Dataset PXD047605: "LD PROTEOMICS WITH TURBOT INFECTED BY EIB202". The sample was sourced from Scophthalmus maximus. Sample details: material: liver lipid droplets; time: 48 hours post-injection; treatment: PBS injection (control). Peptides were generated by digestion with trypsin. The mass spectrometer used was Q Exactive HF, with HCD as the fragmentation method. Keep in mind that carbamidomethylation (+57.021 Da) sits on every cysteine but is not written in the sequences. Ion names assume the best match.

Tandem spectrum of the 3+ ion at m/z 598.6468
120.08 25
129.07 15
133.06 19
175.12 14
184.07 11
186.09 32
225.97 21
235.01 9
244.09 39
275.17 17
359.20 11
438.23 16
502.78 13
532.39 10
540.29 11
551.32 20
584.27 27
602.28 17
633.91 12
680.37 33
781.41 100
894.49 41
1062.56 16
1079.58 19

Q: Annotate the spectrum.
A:
y2 +QK	275.17
y3 +Y	438.23
y4 +L	551.32
y5 +E	680.37
y6 +T	781.41
y7 +L	894.49
y9 +GQ	1079.58
y9 2+	540.29
b2 +DQ	244.09
b6	602.28
y8-H2O 2+	502.78
y9-NH3	1062.56
b6-H2O	584.27
int. GQ	186.09

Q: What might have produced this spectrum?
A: DQSATVLGQLTELYQK - confident, 99%

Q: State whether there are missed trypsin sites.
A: There are none.

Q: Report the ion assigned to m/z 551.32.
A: The peak at m/z 551.32 is assigned to y4, which represents the last 4 residues (LYQK), charge 1+.

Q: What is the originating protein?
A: Putative translational activator GCN1 (SMAX5B_009537, A0A2U9BTD6), residues 1190 to 1205; it is shared, with other genes numbering 2.

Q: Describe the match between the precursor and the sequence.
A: The calculated m/z is 598.6475, so the error is -1.2 ppm.